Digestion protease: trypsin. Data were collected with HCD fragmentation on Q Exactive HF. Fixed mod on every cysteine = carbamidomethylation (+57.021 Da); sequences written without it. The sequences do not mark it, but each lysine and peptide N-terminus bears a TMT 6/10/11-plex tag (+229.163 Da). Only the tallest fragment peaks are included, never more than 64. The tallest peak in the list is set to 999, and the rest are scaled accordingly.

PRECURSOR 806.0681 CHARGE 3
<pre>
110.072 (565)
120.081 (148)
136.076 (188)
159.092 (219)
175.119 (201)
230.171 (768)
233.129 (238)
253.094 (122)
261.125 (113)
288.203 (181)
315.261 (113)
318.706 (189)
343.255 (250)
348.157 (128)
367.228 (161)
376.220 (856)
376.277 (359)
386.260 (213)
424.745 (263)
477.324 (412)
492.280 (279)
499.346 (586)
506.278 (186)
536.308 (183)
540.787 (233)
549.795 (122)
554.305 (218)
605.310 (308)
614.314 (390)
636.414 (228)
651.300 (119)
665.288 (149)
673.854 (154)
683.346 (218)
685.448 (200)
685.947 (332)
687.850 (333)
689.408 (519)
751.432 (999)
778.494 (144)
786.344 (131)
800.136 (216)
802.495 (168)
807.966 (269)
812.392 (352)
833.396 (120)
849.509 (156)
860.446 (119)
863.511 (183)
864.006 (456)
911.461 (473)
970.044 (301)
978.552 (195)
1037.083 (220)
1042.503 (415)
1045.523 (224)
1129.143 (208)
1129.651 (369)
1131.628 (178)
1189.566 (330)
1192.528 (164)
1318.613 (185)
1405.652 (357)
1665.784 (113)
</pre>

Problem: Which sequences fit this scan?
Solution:
- GVIHDPYSEFMVEEHELR	99%

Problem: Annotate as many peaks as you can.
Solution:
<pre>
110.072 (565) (imm. H)
120.081 (148) (imm. F)
136.076 (188) (imm. Y)
159.092 (219) (?)
175.119 (201) (y1)
230.171 (768) (intact tag)
233.129 (238) (int(PY-CO))
253.094 (122) (int(HD))
261.125 (113) (int(PY))
288.203 (181) (y2)
315.261 (113) (?)
318.706 (189) (b4^2)
343.255 (250) (?)
348.157 (128) (int(PYS))
367.228 (161) (?)
376.220 (856) (b5^2)
376.277 (359) (?)
386.260 (213) (b2)
424.745 (263) (b6^2)
477.324 (412) (?)
492.280 (279) (?)
499.346 (586) (b3)
506.278 (186) (b7^2)
536.308 (183) (?)
540.787 (233) (b8-H2O^2)
549.795 (122) (b8^2)
554.305 (218) (y4)
605.310 (308) (b9-H2O^2)
614.314 (390) (b9^2)
636.414 (228) (?)
651.300 (119) (y10-NH3^2)
665.288 (149) (?)
673.854 (154) (?)
683.346 (218) (y5)
685.448 (200) (?)
685.947 (332) (?)
687.850 (333) (b10^2)
689.408 (519) (?)
751.432 (999) (b5)
778.494 (144) (?)
786.344 (131) (?)
800.136 (216) (?)
802.495 (168) (?)
807.966 (269) (?)
812.392 (352) (y6)
833.396 (120) (?)
849.509 (156) (?)
860.446 (119) (?)
863.511 (183) (?)
864.006 (456) (?)
911.461 (473) (y7)
970.044 (301) (?)
978.552 (195) (?)
1037.083 (220) (?)
1042.503 (415) (y8)
1045.523 (224) (?)
1129.143 (208) (?)
1129.651 (369) (?)
1131.628 (178) (?)
1189.566 (330) (y9)
1192.528 (164) (?)
1318.613 (185) (y10)
1405.652 (357) (y11)
1665.784 (113) (?)
</pre>

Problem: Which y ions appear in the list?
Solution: y1, y2, y4, y5, y6, y7, y8, y9, y10 and y11.

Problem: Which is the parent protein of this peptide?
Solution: Gamma-tubulin complex component (Tubgcp2, A6HXD6), residues 398 to 415; number of other genes with the same peptide: 1.